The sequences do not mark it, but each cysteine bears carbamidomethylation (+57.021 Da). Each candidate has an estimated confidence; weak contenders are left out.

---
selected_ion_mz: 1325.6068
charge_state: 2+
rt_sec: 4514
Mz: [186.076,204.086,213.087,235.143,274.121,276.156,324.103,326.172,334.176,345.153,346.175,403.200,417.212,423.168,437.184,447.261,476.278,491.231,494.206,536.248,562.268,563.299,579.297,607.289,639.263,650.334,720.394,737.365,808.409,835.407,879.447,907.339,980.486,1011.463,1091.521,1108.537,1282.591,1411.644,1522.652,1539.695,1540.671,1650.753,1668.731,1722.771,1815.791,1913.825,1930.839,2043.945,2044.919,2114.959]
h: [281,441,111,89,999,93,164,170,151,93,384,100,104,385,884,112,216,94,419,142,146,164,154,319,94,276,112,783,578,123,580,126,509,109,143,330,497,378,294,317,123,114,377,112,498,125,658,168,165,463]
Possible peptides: no reliable match
Precursor neutral mass: 2649.199 Da

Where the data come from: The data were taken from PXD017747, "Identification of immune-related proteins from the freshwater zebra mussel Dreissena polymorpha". This one is from Dreissena polymorpha. Digest: trypsin. Spectra were acquired on Q Exactive HF.